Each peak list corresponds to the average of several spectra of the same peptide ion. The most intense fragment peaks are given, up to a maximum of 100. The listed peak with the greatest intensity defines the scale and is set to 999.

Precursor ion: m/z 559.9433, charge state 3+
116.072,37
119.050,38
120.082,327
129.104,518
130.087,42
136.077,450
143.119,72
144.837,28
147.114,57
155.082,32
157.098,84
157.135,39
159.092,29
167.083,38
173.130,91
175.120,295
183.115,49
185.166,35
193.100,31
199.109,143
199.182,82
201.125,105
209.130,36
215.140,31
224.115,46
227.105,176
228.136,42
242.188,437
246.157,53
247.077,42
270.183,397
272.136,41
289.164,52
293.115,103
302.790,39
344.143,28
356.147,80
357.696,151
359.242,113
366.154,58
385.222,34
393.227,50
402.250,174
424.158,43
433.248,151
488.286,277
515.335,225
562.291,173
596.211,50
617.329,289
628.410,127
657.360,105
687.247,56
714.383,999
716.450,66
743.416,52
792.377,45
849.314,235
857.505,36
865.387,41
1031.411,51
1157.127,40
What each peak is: 175.120 is y1 +R, 246.157 is y2 +A, 359.242 is y3 +L, 488.286 is y4 +E, 617.329 is y5 +E, 714.383 is y6 +P, 357.696 is y6^2, 157.098 is b1 +(cam)-V, 270.183 is b2 +L, 433.248 is b3 +Y, 562.291 is b4 +E, 865.387 is b7 +MDG, 129.104 is a1, 242.188 is a2, 199.109 is PE-28 internal, 227.105 is PE internal, 247.077 is MD internal, 293.115 is YE internal, 356.147 is PEE internal, 424.158 is YEM internal, 136.077 is immonium Y
Candidate sequences:
1. (cam)-VLYEMDGVPEELAR, probability 99%
Calculated monoisotopic mass: 1676.8080 Da | Matched intensity: 64% | Bonds covered: 11 of 13

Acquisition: In terms of species, the sample is from Escherichia coli. Note that fragmentation was by HCD.